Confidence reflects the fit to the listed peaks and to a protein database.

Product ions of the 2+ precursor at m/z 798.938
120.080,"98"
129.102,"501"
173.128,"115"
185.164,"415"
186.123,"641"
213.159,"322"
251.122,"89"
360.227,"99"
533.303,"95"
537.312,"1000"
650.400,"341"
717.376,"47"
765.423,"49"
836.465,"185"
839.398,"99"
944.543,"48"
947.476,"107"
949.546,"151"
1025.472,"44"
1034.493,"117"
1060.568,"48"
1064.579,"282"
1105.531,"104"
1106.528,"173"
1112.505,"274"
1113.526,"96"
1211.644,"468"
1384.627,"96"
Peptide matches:
1) SLGKFDLADIPPAPR: 0.99
Elemental formula: C73H117N19O21
Share of listed intensity explained: 59%
Observed mass: 1595.861 Da
Assigned peaks:
  537.312 y5
  186.123 internal GK
  1211.644 y11
  650.400 y6
  1064.579 y10
  836.465 y8
  949.546 y9
  173.128 a2
  947.476 b9
  120.080 immonium F
  533.303 b5
  765.423 y7
  1060.568 b10

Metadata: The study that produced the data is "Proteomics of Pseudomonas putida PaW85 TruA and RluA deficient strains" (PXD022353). Sample origin: Pseudomonas putida KT2440. The sample: strain: PaW85 (KT2440 isogenic); material: whole cells; genotype: wild type; medium: M9 glucose + casamino acids; time: mid-log phase. Proteins were cut into peptides with trypsin. Tandem mass spectra were obtained on LTQ Orbitrap XL.